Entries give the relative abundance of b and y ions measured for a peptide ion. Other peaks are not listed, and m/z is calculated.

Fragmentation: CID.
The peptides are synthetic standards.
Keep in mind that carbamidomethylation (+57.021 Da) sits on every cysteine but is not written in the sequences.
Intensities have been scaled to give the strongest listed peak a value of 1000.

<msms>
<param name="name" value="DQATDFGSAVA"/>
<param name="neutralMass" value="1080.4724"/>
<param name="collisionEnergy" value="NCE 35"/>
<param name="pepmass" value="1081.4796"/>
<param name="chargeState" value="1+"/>
<mz>551.282 678.273 735.294 767.357 822.326 838.394 893.364 992.432</mz>
<intensity>20 60 20 20 80 10 370 1000</intensity>
<annotation>"y6" "b6" "b7" "y8" "b8" "y9" "b9" "b10"</annotation>
</msms>

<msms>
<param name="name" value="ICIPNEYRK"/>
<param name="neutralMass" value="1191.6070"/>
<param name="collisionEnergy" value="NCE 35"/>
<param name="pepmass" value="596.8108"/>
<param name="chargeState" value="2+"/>
<mz>274.122 303.214 387.206 403.711 460.253 466.277 484.259 523.758 540.269 709.363 727.344 806.416 890.408 919.500 1046.509 1079.530</mz>
<intensity>270 40 100 40 110 80 20 20 150 30 20 1000 100 230 20 10</intensity>
<annotation>"b2" "y2" "b3" "y6++" "y7++" "y3" "b4" "b8++" "y8++" "y5" "b6" "y6" "b7" "y7" "b8" "y8"</annotation>
</msms>

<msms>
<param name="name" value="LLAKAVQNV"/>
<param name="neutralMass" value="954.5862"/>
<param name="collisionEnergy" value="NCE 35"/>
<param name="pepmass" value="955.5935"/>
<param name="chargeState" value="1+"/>
<mz>298.213 360.188 426.307 459.256 497.345 530.293 596.413 658.388 724.472 729.425 838.515 842.509</mz>
<intensity>30 20 160 10 370 30 1000 350 630 430 420 30</intensity>
<annotation>"b3" "y3" "b4" "y4" "b5" "y5" "b6" "y6" "b7" "y7" "b8" "y8"</annotation>
</msms>

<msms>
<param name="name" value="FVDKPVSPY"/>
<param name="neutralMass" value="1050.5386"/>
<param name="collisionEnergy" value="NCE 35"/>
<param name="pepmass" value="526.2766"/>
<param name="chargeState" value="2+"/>
<mz>182.081 247.144 279.134 362.171 366.166 435.740 490.266 562.287 686.387 690.382 773.419 805.409 870.472 904.477</mz>
<intensity>20 270 670 50 150 170 30 60 170 70 730 1000 40 20</intensity>
<annotation>"y1" "b2" "y2" "b3" "y3" "b8++" "b4" "y5" "b6" "y6" "b7" "y7" "b8" "y8"</annotation>
</msms>

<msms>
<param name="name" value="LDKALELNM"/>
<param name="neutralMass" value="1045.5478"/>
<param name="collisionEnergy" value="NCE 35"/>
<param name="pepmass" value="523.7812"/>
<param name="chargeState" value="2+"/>
<mz>150.058 214.629 229.118 264.101 335.692 357.213 377.185 392.234 409.726 428.250 449.256 467.239 506.228 541.334 619.312 670.377 690.349 783.461 818.444 897.504 933.471</mz>
<intensity>41 41 162 270 41 122 311 108 122 81 703 189 1000 662 54 527 149 500 270 541 68</intensity>
<annotation>"y1" "b4++" "b2" "y2" "b6++" "b3" "y3" "b7++" "y7++" "b4" "b8++" "y8++" "y4" "b5" "y5" "b6" "y6" "b7" "y7" "b8" "y8"</annotation>
</msms>

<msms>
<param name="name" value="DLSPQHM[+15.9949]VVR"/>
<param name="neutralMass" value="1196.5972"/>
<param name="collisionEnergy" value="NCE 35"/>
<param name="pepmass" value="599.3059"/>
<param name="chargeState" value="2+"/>
<mz>175.119 229.118 274.187 316.150 329.179 373.256 393.208 441.734 485.250 520.291 541.792 657.350 678.321 785.409 825.356 882.461 924.424 969.493 1023.493</mz>
<intensity>11 56 22 44 22 33 11 1000 633 67 400 156 33 33 22 278 11 56 67</intensity>
<annotation>"y1" "b2" "y2" "b3" "y5++" "y3" "y6++" "y7++" "y8++" "y4" "y9++" "y5" "b6" "y6" "b7" "y7" "b8" "y8" "b9"</annotation>
</msms>

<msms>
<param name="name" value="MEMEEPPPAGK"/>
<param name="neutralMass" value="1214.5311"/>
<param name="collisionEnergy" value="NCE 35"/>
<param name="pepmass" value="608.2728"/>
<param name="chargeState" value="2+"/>
<mz>204.134 261.090 348.190 372.224 392.131 469.277 478.231 521.173 542.753 566.330 650.216 695.372 747.269 824.415 844.322 941.374 955.455 1012.411 1069.433 1084.498</mz>
<intensity>20 210 60 70 90 70 210 170 30 1000 430 230 30 200 30 20 370 40 20 20</intensity>
<annotation>"y2" "b2" "y7++" "y4" "b3" "y5" "y9++" "b4" "y10++" "y6" "b5" "y7" "b6" "y8" "b7" "b8" "y9" "b9" "b10" "y10"</annotation>
</msms>

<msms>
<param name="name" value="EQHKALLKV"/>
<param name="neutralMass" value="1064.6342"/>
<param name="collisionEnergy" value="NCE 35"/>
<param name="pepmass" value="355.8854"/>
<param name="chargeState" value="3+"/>
<mz>118.086 336.244 404.774 474.785</mz>
<intensity>30 91 91 1000</intensity>
<annotation>"y1" "y6++" "y7++" "b8++"</annotation>
</msms>

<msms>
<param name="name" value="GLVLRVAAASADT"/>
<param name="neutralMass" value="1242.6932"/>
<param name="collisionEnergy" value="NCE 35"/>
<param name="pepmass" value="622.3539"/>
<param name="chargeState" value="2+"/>
<mz>235.092 270.181 306.130 383.265 393.162 426.277 464.199 469.793 487.767 505.311 535.236 537.301 539.366 562.825 593.843 606.273 638.435 705.341 709.472 780.509 851.546 861.442 938.578 974.527 1009.615 1124.642</mz>
<intensity>110 20 40 10 290 20 220 110 20 60 320 40 70 570 140 60 80 40 560 470 1000 40 330 60 230 40</intensity>
<annotation>"y2" "b3" "y3" "b4" "y4" "b9++" "y5" "b10++" "y10++" "b11++" "y6" "y11++" "b5" "b12++" "y12++" "y7" "b6" "y8" "b7" "b8" "b9" "y9" "b10" "y10" "b11" "b12"</annotation>
</msms>

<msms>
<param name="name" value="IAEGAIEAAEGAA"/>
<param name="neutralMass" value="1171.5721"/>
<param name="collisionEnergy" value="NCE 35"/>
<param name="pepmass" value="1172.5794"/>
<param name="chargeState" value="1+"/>
<mz>442.230 555.314 618.273 684.356 755.393 826.430 859.416 955.473 988.458 1012.495 1083.532</mz>
<intensity>10 10 20 30 120 170 10 320 10 260 1000</intensity>
<annotation>"b5" "b6" "y7" "b7" "b8" "b9" "y10" "b10" "y11" "b11" "b12"</annotation>
</msms>

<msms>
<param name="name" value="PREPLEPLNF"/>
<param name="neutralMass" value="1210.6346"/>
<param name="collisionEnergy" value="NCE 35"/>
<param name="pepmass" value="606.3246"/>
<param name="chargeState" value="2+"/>
<mz>254.161 280.129 383.204 410.222 466.764 480.257 490.266 523.785 593.341 619.309 722.383 819.436 829.445 932.520 958.488 1046.563</mz>
<intensity>40 150 50 50 90 20 680 680 130 30 1000 20 40 300 20 40</intensity>
<annotation>"b2" "y2" "b3" "b7++" "b8++" "b4" "y4" "b9++" "b5" "y5" "b6" "b7" "y7" "b8" "y8" "b9"</annotation>
</msms>

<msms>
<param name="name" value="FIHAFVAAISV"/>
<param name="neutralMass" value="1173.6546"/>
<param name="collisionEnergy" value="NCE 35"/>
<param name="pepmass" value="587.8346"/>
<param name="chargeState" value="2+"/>
<mz>205.118 318.202 389.239 429.237 457.758 460.277 469.256 485.779 514.300 529.295 559.345 616.324 706.413 715.393 786.430 857.467 970.551 1057.583</mz>
<intensity>270 60 30 90 40 60 20 400 30 1000 170 20 10 80 70 310 960 40</intensity>
<annotation>"y2" "y3" "y4" "b8++" "y9++" "y5" "b4" "b9++" "y10++" "b10++" "y6" "b5" "y7" "b6" "b7" "b8" "b9" "b10"</annotation>
</msms>